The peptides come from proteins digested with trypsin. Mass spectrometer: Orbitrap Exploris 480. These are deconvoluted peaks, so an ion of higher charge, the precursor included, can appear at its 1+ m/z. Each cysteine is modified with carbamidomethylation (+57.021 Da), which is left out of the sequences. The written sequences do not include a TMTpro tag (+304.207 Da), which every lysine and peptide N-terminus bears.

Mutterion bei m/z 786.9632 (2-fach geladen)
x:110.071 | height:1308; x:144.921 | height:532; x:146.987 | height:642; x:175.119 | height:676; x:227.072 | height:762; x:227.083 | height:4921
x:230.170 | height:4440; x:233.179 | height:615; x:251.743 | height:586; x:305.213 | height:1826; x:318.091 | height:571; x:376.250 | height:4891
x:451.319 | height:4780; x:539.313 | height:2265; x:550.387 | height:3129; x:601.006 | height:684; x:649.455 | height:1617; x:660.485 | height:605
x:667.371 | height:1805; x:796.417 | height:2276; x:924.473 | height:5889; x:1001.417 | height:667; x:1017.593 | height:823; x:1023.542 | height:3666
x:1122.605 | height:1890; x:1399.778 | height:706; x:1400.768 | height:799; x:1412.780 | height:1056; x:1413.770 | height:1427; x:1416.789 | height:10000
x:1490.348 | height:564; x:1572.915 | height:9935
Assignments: cleaved tag (305.21), b1 (376.25), y1 (451.32), b2 (539.31), y2 (550.39), y3 (649.46), b3 (667.37), b4 (796.42), b5 (924.47), y6-NH3 (1017.59), b6 (1023.54), b7 (1122.61), parent (1572.92)
Hits: {"AYQEQVVK": "99%"}
Formula: C59[13C]14H119N13[15N]4O20
Theoretical neutral mass: 1571.9168 Da
Precursor error: -3.2 ppm
Backbone bonds with an ion: 7 of 7
Order not shown by the fragments: none